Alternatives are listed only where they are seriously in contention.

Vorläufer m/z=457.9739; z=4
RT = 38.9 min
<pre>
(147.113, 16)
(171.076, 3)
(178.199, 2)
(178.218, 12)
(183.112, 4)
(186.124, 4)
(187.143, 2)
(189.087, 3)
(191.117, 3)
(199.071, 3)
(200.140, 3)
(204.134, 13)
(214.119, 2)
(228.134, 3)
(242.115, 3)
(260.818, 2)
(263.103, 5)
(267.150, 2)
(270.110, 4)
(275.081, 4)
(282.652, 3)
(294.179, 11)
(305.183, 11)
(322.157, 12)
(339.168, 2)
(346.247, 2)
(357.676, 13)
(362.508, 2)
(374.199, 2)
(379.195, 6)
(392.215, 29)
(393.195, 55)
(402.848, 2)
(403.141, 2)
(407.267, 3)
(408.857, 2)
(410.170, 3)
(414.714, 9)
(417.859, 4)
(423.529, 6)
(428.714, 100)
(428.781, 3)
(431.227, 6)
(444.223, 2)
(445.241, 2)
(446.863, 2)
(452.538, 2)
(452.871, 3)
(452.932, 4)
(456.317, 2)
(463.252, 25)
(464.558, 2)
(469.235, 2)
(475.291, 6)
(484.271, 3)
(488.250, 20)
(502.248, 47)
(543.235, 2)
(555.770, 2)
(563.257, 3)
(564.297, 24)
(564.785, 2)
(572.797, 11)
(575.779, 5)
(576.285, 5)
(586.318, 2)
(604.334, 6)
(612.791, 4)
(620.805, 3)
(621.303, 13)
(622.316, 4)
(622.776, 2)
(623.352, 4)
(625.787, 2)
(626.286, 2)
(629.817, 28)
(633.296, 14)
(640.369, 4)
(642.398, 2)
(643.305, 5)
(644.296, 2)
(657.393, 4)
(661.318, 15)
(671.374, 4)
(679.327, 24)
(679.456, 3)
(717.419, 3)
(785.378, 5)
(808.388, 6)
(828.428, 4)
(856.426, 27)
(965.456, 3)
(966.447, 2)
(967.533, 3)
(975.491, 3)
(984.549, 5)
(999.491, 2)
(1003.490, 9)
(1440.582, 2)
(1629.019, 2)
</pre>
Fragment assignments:
147.11 → y1
204.13 → y2
305.18 → y3
392.22 → y4
463.25 → y5
564.30 → y6
282.65 → y6++
679.33 → y7
431.23 → b3
643.31 → b5
322.16 → b5++
357.68 → b6++
785.38 → b7
393.20 → b7++
856.43 → b8
428.71 → b8++
1003.49 → b9
502.25 → b9++
575.78 → b10++
633.30 → b11++
186.12 → y2-H2O
374.20 → y4-H2O
445.24 → y5-H2O
661.32 → y7-H2O
808.39 → y8-H2O
626.29 → b5-NH3
828.43 → a8
975.49 → a9
171.08 → internal-ST-H2O
189.09 → internal-ST
214.12 → internal-AAA
263.10 → internal-FD
410.17 → internal-FFD
576.29 → b10++ M+1
Matches:
1. HRHPDAAAFFDTASTGK (confidence 0.99)
Mods: none; Formula: C80H117N25O25; Calculated mass: 1827.8652 Da; Mass error: +0.7 ppm; Matched intensity: 64%; Cleavages seen: 13 of 16; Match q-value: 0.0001; Residues the ladder does not order: H1-H3, P4-D5

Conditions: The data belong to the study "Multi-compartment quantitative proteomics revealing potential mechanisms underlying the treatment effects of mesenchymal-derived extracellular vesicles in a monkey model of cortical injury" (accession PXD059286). Sample organism: Macaca mulatta. The sample: material: depleted plasma; health: cortical injury of primary motor cortex; time: 14 days after injury (before second infusion). Peptides were generated by digestion with trypsin. Run on Orbitrap Fusion Lumos, fragmented with HCD.